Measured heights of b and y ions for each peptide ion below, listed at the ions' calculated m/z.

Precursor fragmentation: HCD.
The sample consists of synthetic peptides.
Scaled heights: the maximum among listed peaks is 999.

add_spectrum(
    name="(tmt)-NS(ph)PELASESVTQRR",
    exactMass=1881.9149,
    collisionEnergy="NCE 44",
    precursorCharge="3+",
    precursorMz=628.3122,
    mzs=np.array([166.114, 175.119, 280.667, 330.201, 331.220, 344.213, 373.717, 459.279, 481.754, 511.211, 517.273, 560.326, 573.815, 638.336, 686.863, 737.307, 746.427, 850.391, 875.469, 962.501, 1033.538]),
    intensities=np.array([20, 999, 30, 30, 30, 340, 200, 30, 60, 120, 50, 50, 70, 40, 130, 200, 40, 40, 20, 30, 20]),
    ion=["y2^2", "y1", "y4^2", "y5^2", "y2", "b1", "y6^2", "y3", "y8^2", "b2", "y9^2", "y4", "y10^2", "y11^2", "y12^2", "b4", "y6", "b5", "y7", "y8", "y9"]
)

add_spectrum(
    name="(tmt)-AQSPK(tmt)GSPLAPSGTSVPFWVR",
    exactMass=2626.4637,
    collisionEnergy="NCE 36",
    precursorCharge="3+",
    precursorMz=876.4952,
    mzs=np.array([175.119, 274.187, 301.207, 429.266, 460.267, 485.808, 514.319, 516.298, 557.835, 606.361, 607.335, 616.825, 652.343, 662.903, 698.422, 704.388, 746.948, 790.464, 803.456, 818.975, 869.499, 890.488, 913.015, 962.549, 970.609, 991.536, 1008.067, 1027.630, 1048.557, 1056.594, 1084.609, 1100.110, 1114.662, 1135.589, 1164.139, 1211.715, 1227.183, 1232.642, 1303.679, 1324.799, 1395.836, 1416.763, 1513.816, 1600.848, 1657.870]),
    intensities=np.array([220, 30, 150, 150, 30, 100, 120, 150, 539, 60, 20, 40, 20, 789, 849, 310, 20, 40, 50, 30, 70, 90, 130, 130, 20, 60, 20, 40, 120, 170, 40, 80, 100, 170, 60, 30, 70, 999, 290, 60, 90, 50, 220, 30, 50]),
    ion=["y1", "y2", "b1", "b2", "y3", "b5^2", "b6^2", "b3", "b7^2", "b8^2", "y4", "y11^2", "y12^2", "b9^2", "b10^2", "y5", "b11^2", "b12^2", "y6", "b13^2", "b14^2", "y7", "b15^2", "b16^2", "b5", "y8", "y17^2", "b6", "y9", "y18^2", "b18^2", "y19^2", "b7", "y10", "y20^2", "b8", "b20^2", "y11", "y12", "b9", "b10", "y13", "y14", "y15", "y16"]
)

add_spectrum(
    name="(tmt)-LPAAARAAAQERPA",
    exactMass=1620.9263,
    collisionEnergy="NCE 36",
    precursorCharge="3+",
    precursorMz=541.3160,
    mzs=np.array([187.108, 336.177, 343.209, 405.263, 440.782, 472.251, 476.301, 511.819, 556.302, 575.848, 582.381, 600.310, 640.370, 653.418, 671.347, 718.420, 742.384, 813.421]),
    intensities=np.array([999, 36, 392, 642, 71, 143, 161, 303, 54, 535, 589, 250, 767, 196, 375, 71, 392, 607]),
    ion=["y2", "y6^2", "y3", "b6^2", "b7^2", "y4", "b8^2", "b9^2", "y11^2", "b10^2", "b4", "y5", "b11^2", "b5", "y6", "b12^2", "y7", "y8"]
)

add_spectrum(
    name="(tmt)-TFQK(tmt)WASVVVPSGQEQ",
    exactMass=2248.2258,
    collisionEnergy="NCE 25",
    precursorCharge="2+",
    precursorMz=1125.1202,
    mzs=np.array([276.119, 404.178, 461.199, 606.345, 645.284, 703.913, 744.352, 753.448, 802.982, 843.421, 851.508, 895.024, 923.535, 963.603, 987.564, 1029.521, 1052.086, 1149.682, 1220.719, 1307.751, 1406.820, 1505.888, 1604.956]),
    intensities=np.array([10, 10, 20, 10, 999, 80, 180, 260, 609, 40, 20, 40, 20, 20, 80, 10, 150, 30, 50, 20, 60, 110, 310]),
    ion=["y2", "y3", "y4", "b3", "y6", "b8^2", "y7", "b9^2", "b10^2", "y8", "b11^2", "b12^2", "b13^2", "b4", "b14^2", "y10", "b15^2", "b5", "b6", "b7", "b8", "b9", "b10"]
)

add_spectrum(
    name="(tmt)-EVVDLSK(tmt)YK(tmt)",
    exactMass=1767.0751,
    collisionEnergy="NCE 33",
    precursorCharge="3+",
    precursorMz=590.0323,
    mzs=np.array([548.860, 655.908, 672.377, 705.442]),
    intensities=np.array([999, 166, 500, 166]),
    ion=["y5^2", "y7^2", "b4", "y8^2"]
)

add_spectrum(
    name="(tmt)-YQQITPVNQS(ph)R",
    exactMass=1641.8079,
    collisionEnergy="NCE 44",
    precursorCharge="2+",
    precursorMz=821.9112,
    mzs=np.array([175.119, 393.234, 521.292, 649.351, 762.435, 863.482]),
    intensities=np.array([290, 859, 779, 999, 320, 220]),
    ion=["y1", "b1", "b2", "b3", "b4", "b5"]
)

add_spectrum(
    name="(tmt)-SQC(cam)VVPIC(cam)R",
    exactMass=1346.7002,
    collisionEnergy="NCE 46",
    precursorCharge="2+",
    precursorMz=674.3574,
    mzs=np.array([175.119, 317.202, 335.150, 445.261, 448.234, 545.286, 605.291, 644.355, 704.360, 743.423, 803.428, 903.454, 1031.512]),
    intensities=np.array([609, 300, 130, 410, 30, 370, 999, 80, 529, 50, 200, 40, 20]),
    ion=["y1", "b1", "y2", "b2", "y3", "y4", "b3", "y5", "b4", "y6", "b5", "y7", "y8"]
)

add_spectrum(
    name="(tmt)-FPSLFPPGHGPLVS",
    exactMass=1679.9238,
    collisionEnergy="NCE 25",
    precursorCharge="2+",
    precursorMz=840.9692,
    mzs=np.array([377.239, 415.255, 472.277, 561.323, 605.335, 609.336, 633.845, 674.407, 682.372, 738.914, 763.410, 788.448, 821.476, 860.462, 918.529, 1007.531, 1072.603, 1209.662, 1266.683, 1304.700]),
    intensities=np.array([170, 60, 80, 10, 120, 50, 150, 50, 20, 360, 40, 999, 320, 240, 30, 20, 40, 90, 30, 70]),
    ion=["b1", "y4", "y5", "b3", "b9^2", "y6", "b10^2", "b4", "b11^2", "b12^2", "y8", "b13^2", "b5", "y9", "b6", "y10", "b8", "b9", "b10", "y13"]
)

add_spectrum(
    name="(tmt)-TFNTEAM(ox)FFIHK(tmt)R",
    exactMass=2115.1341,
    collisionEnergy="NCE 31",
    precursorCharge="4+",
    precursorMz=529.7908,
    mzs=np.array([175.119, 331.218, 335.222, 391.764, 408.569, 432.248, 465.298, 478.286, 538.832, 592.329, 612.350, 647.868, 693.377, 712.390, 762.913, 822.419, 893.457]),
    intensities=np.array([190, 143, 95, 95, 48, 48, 333, 380, 714, 571, 523, 999, 380, 238, 48, 190, 95]),
    ion=["y1", "b1", "y3^2", "y4^2", "y7^3", "y8^3", "y5^2", "b2", "y6^2", "b3", "y7^2", "y8^2", "b4", "y9^2", "y10^2", "b5", "b6"]
)

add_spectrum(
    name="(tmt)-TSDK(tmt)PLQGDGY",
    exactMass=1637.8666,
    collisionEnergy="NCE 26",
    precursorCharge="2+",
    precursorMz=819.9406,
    mzs=np.array([331.218, 418.250, 533.277, 539.210, 550.839, 614.869, 643.379, 700.893, 729.404, 749.346, 890.535, 1100.672, 1106.604, 1221.631, 1308.663]),
    intensities=np.array([20, 10, 330, 10, 50, 190, 50, 999, 100, 80, 90, 30, 290, 10, 40]),
    ion=["b1", "b2", "b3", "y5", "b6^2", "b7^2", "b8^2", "b9^2", "b10^2", "y7", "b4", "b6", "y8", "y9", "y10"]
)

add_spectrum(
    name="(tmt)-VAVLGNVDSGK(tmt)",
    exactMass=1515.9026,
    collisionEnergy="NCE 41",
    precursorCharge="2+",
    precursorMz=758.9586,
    mzs=np.array([329.239, 376.276, 400.276, 433.297, 499.344, 520.329, 612.428, 635.356, 669.450, 734.425, 783.493, 848.468, 882.561, 905.489, 997.588, 1018.573, 1084.620, 1117.641, 1188.679]),
    intensities=np.array([629, 160, 999, 150, 609, 559, 160, 190, 120, 70, 140, 60, 30, 200, 80, 140, 20, 40, 70]),
    ion=["b1", "y1", "b2", "y2", "b3", "y3", "b4", "y4", "b5", "y5", "b6", "y6", "b7", "y7", "b8", "y8", "b9", "y9", "y10"]
)

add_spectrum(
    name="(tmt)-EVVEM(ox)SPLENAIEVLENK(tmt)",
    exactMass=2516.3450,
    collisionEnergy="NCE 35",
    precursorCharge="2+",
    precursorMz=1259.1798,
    mzs=np.array([359.213, 376.276, 458.281, 490.319, 557.350, 619.361, 686.392, 732.445, 799.454, 831.514, 833.428, 920.460, 960.556, 1073.640, 1130.596, 1144.677, 1258.720, 1373.682, 1387.763, 1444.719, 1500.847, 1557.803, 1597.900, 1684.932, 1686.846, 1785.914, 1831.967, 1898.998, 1961.010]),
    intensities=np.array([689, 519, 929, 709, 879, 529, 999, 709, 30, 500, 380, 500, 629, 310, 120, 270, 859, 140, 230, 120, 80, 110, 839, 290, 90, 70, 70, 30, 70]),
    ion=["b1", "y1", "b2", "y2", "b3", "y3", "b4", "y4", "y12^2", "y5", "b5", "b6", "y6", "y7", "b8", "y8", "y9", "b10", "y10", "b11", "y11", "b12", "y12", "y13", "b13", "b14", "y14", "b15", "y15"]
)

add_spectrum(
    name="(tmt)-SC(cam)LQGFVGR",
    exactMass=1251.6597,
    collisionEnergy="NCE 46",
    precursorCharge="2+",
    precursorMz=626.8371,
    mzs=np.array([175.119, 232.140, 317.202, 331.209, 477.233, 535.299, 590.317, 663.357, 718.376, 775.397, 922.465, 936.472]),
    intensities=np.array([829, 220, 380, 120, 999, 180, 470, 70, 460, 619, 70, 70]),
    ion=["y1", "y2", "b1", "y3", "b2", "y5", "b3", "y6", "b4", "b5", "b6", "y8"]
)